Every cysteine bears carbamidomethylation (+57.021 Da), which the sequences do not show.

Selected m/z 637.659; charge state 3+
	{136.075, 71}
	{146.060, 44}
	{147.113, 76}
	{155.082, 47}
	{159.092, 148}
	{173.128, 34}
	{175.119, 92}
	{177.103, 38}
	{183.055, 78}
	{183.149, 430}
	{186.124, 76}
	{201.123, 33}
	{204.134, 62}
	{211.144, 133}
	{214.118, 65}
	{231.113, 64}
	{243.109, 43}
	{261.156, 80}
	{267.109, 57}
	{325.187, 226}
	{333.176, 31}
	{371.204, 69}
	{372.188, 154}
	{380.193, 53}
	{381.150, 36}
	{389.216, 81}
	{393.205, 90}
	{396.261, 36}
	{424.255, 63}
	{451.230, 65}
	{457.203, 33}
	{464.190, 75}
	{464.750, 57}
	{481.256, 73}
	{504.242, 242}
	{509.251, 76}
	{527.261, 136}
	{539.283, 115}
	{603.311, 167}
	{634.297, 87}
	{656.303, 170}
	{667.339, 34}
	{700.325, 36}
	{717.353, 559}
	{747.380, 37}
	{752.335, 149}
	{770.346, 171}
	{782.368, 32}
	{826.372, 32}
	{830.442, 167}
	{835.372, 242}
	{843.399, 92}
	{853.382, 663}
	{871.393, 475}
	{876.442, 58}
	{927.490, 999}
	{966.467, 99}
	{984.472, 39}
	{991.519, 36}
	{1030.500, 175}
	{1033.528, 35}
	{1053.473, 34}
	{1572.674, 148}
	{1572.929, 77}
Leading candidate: EFLHENTIPINVDQNK (99%)
Chemical formula: C84H131N23O28
Calculated mass: 1909.9534 Da
Explained intensity: 74%
Backbone bonds with an ion: 12 of 15
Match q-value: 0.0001
Source protein: SHSP domain-containing protein (A0A3Q0KMT1)
Species: Schistosoma mansoni
Neutral mass: 1909.955 Da
Residues whose order the peaks leave open: E1-H4
Peak annotations:
147.113: y1
183.149: int IP-CO
186.124: int NV-CO
211.144: int IP
214.118: int NV
243.109: int QN
261.156: y2
267.109: int HE
325.187: int PIN
371.204: y3-H2O
372.188: b3-H2O
380.193: int LHE
381.150: int HEN
389.216: y3
424.255: int PINV
457.203: int NVDQ
504.242: y4
509.251: b4-H2O
527.261: b4
539.283: int PINVD
603.311: y5
656.303: b5
667.339: int PINVDQ
700.325: y6-NH3
717.353: y6
752.335: b6-H2O
770.346: b6
830.442: y7
843.399: a7
853.382: b7-H2O
871.393: b7
927.490: y8
966.467: b8-H2O
984.472: b8

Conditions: Sample species: Schistosoma mansoni. Sample details: material: esophageal fragment; time: adult, 45 days after mouse infection. Enzyme used for proteolysis: trypsin.